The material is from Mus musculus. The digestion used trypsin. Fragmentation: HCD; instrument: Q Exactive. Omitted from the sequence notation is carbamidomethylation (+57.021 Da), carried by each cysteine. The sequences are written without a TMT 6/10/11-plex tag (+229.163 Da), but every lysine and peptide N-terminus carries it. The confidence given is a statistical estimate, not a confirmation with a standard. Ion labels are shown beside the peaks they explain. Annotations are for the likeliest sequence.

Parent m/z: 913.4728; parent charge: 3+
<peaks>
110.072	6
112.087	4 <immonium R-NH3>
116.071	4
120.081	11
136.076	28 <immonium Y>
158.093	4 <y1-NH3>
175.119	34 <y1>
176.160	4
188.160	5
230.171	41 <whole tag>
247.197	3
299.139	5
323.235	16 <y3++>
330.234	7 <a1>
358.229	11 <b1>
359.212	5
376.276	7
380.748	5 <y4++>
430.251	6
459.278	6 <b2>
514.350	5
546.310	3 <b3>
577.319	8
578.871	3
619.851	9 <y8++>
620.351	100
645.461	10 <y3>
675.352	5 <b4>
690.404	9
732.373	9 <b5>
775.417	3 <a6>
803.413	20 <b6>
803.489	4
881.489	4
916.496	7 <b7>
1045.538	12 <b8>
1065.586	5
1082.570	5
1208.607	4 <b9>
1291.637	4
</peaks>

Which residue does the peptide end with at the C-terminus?
Arginine (R)

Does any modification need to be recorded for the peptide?
No modifications to list.

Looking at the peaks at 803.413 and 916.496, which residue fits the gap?
Here the gap is 113.083, a match for leucine or isoleucine (L/I) with its residue mass of 113.084.

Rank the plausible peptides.
QTSEGAIEYYESYVEDLKR - 99%

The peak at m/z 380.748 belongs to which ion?
At m/z 380.748: y4++, corresponding to the last 4 residues (DLKR), charge 2+.